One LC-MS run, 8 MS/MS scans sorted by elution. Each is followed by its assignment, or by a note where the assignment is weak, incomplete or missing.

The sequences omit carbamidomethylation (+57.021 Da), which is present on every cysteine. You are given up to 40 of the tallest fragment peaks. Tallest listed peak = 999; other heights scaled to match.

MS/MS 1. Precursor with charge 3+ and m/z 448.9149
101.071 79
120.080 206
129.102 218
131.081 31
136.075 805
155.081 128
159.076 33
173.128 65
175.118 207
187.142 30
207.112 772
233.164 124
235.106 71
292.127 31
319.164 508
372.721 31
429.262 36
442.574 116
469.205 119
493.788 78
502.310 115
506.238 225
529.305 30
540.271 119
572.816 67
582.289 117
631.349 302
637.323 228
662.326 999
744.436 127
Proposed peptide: QASAELLEQARK via the M+1 peak
Confidence in the match: fairly high
Next best: QGTAELLEQARK via the M+1 peak (very low)
The fragments do not clearly separate these candidates.
Ions assigned for the first candidate: y5 (631.349); y1-H2O (129.102); y6 (744.436); b5-H2O (469.205); b6-H2O (582.289); p-H2O³⁺ (442.574); y4 (502.310); a1 (101.071); y8²⁺ (493.788); y10²⁺ (572.816); y7²⁺ (429.262); y6²⁺ (372.721); y9²⁺ (529.305)

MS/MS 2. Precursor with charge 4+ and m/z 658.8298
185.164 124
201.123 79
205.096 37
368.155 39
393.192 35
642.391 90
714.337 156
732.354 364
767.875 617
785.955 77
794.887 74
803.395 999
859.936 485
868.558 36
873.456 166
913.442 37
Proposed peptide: QQQVTEAQLAATNFEQYVNHRR via the M+1 peak
Confidence in the match: low
Ions assigned: y13²⁺ (803.395); y12²⁺ (767.875); y14²⁺ (859.936); y11²⁺ (732.354); b6 (714.337); VT internal (201.123); y13-NH3²⁺ (794.887); b3-NH3 (368.155); b8 (913.442)

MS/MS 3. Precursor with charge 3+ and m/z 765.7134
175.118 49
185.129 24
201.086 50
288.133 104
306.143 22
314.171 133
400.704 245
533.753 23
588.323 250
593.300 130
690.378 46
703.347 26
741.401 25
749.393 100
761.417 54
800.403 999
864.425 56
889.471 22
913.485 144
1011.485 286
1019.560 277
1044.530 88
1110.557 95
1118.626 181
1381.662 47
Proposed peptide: LAPTIHELGCSAMLPDWQVR via the M+1 peak
Confidence in the match: fairly high
Ions assigned: y6 (800.403); y4 (588.323); y6²⁺ (400.704); y7 (913.485); y8 (1044.530); y1 (175.118); b13 (1381.662); y5 (703.347); b2 (185.129)

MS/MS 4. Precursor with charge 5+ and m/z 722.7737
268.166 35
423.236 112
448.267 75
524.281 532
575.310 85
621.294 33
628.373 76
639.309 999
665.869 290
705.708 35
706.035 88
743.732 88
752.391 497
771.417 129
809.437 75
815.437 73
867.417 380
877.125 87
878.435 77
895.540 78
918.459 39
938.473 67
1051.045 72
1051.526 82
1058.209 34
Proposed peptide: LDPLGLWQRPAPVDLSINHYGLTNADLDTTFR via the M+1 peak
Confidence in the match: low
Next best: LDPLGLWQRPAPVDLSIN(+0.98)HYGLTNADLDTTFR (very low)
The 1 Da shift has two readings: isotope or deamidation.
Ions assigned for the first candidate: y5 (639.309); y4 (524.281); y6 (752.391); y7 (867.417); b14-NH3²⁺ (771.417); y3 (423.236); PLG internal (268.166); y5-H2O (621.294)

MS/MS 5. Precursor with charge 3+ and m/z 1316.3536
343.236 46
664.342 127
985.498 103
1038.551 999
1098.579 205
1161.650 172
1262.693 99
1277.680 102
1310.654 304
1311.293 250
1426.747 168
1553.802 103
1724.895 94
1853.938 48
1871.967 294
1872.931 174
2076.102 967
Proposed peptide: IAHGMFSGALISAAVACTLPGPGTIYLGQQMSFQKPVK
Confidence in the match: low
Ions assigned: y19²⁺ (1038.551); y19 (2076.102); p-NH3³⁺ (1310.654); b19 (1871.967); b11 (1098.579); y36-H2O²⁺ (1872.931); b15 (1426.747); b14²⁺ (664.342); y13 (1553.802); b10 (985.498); y11 (1277.680); b19-H2O (1853.938); y3 (343.236)

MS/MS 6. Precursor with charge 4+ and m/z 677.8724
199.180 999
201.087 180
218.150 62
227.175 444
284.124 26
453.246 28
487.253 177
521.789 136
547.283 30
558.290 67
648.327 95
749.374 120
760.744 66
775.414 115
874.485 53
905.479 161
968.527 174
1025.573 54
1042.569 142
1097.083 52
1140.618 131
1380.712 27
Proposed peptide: IIAESGSITEVLIKEFAPHLAPNEK via the M+2 peak
Confidence in the match: fairly high
Ions assigned: a2 (199.180); b2 (227.175); AE internal (201.087); y4 (487.253); y17²⁺ (968.527); y8 (905.479); y21²⁺ (1140.618); y5 (558.290); y21³⁺ (760.744); y20²⁺ (1097.083); y8²⁺ (453.246); y12 (1380.712)

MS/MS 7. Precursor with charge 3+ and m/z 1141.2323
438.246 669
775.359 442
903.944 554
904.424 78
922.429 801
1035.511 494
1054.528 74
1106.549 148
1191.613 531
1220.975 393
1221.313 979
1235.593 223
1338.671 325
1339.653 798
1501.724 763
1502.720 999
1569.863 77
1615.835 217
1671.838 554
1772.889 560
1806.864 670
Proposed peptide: WLAQQAENLGVEIYPGFAAQEALFDDN(+0.98)GVVR
Confidence in the match: medium
Ions assigned: y8 (922.429); b12 (1339.653); y17 (1806.864); y17²⁺ (903.944); y9 (1035.511); y7 (775.359); y11 (1235.593); y10 (1106.549); y8-H2O (904.424); b9 (1054.528)

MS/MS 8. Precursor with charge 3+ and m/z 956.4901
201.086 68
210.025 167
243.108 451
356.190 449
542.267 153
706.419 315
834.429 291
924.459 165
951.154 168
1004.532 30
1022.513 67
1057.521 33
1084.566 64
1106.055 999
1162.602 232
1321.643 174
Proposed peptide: NQLWIPPGFAHGFVTLSETAEFLYK via the M+2 peak
Confidence in the match: low
Ions assigned: y20²⁺ (1106.055); b2 (243.108); b3 (356.190); y21²⁺ (1162.602); b4 (542.267); AE internal (201.086); y19²⁺ (1057.521)

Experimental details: The specimen is from Pseudomonas putida KT2440. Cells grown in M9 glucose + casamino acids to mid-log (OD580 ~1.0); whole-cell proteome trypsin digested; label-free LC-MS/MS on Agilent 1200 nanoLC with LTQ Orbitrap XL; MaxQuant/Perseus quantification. Peptides were generated by digestion with trypsin. For these measurements the instrument was LTQ Orbitrap XL.